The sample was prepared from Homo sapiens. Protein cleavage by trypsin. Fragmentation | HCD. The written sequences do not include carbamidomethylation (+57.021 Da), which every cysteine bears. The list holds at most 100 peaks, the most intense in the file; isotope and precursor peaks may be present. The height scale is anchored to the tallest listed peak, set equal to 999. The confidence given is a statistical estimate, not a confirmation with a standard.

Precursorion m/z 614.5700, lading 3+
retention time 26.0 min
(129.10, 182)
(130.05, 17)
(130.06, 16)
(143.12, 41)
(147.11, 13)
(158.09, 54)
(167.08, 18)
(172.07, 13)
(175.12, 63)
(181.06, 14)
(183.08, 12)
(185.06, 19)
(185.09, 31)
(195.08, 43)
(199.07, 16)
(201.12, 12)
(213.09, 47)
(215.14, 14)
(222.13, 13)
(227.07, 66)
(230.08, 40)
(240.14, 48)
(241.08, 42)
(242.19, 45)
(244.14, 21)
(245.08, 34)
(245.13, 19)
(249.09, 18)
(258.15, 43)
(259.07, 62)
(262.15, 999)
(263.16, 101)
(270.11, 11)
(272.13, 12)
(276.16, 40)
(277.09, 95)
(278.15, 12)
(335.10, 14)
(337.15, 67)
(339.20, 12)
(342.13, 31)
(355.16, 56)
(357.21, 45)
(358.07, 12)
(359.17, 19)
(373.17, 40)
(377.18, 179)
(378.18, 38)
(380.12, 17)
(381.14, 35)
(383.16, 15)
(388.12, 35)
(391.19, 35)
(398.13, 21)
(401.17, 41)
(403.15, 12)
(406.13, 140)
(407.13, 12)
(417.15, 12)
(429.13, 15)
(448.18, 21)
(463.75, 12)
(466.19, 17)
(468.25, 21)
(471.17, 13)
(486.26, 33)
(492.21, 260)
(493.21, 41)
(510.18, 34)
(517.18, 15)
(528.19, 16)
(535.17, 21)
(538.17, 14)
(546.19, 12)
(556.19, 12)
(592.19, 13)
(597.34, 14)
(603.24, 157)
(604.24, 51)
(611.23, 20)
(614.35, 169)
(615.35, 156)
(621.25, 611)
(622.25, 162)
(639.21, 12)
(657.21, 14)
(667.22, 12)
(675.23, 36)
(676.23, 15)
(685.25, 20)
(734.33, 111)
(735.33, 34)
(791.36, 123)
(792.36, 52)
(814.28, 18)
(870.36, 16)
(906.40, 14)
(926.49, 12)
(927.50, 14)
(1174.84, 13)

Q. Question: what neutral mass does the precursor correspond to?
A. The value is 1840.688 Da, the product of (m/z − 1.00728) and 3.

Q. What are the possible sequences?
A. M(ox)EEEGTEDNGLEDDSR, probability 99%

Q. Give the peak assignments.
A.
158.09  y1-NH3
172.07  internal NG
175.12  y1
213.09  b2-CH4SO
227.07  internal ED-H2O
230.08  internal DN
244.14  y2-H2O
245.08  internal ED
245.13  y2-NH3
249.09  a2
259.07  b2-H2O
262.15  y2
263.16  y2 13C
277.09  b2
342.13  b3-CH4SO
359.17  y3-H2O
377.18  y3
378.18  y3 13C
388.12  b3-H2O
403.15  internal GTED
406.13  b3
407.13  b3 13C
471.17  b4-CH4SO
492.21  y4
493.21  y4 13C
535.17  b4
592.19  b5
603.24  y5-H2O
621.25  y5
622.25  y5 13C
675.23  b6-H2O
676.23  b6-H2O 13C
734.33  y6
735.33  y6 13C
791.36  y7
792.36  y7 13C

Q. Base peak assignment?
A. The ion y2 accounts for m/z 262.15: the last 2 residues (SR), charge 1+.

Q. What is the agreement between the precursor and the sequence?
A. By calculation the m/z is 614.5708, which means an error of -1.3 ppm.

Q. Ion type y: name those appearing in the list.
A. y1, y2, y3, y4, y5, y6 and y7.

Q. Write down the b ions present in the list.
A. b2, b3, b4 and b5.